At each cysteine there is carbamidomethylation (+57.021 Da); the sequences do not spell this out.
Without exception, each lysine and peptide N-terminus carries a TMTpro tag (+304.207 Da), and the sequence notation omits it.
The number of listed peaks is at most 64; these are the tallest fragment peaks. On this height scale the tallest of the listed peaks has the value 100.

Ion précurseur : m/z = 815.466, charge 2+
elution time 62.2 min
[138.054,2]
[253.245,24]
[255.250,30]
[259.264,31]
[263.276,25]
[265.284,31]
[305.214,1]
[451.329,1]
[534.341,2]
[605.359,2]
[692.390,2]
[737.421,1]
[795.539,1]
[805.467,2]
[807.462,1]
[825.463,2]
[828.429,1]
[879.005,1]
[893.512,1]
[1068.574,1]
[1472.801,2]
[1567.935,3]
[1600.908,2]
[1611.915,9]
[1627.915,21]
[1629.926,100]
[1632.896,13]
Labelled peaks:
  825.463 y5
  605.359 b3
  692.390 b4
  805.467 b5
  807.462 y5-H2O
  1629.926 p
  305.214 whole tag
Potential peptides:
1. TQASISGETK (0.90)
Elemental formula: C57[13C]14H122N14[15N]4O24 | Calculated monoisotopic mass: 1628.9230 Da | Bonds covered: 3 of 9 | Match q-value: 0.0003 | Taxon: Cricetulus griseus | Neutral mass: 1628.917 Da | Residues whose order the peaks leave open: T1-A3, S6-K10

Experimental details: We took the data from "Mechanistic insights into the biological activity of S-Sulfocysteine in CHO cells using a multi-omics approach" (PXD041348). The biological material was derived from Cricetulus griseus. Conditions of this sample: run type: fraction series; strain: CHO-K1 GS; material: cells; extract: tryptic peptides, high pH reversed-phase fraction; fraction: fraction 2. Cleavage enzyme: trypsin. Instrument: timsTOF Pro.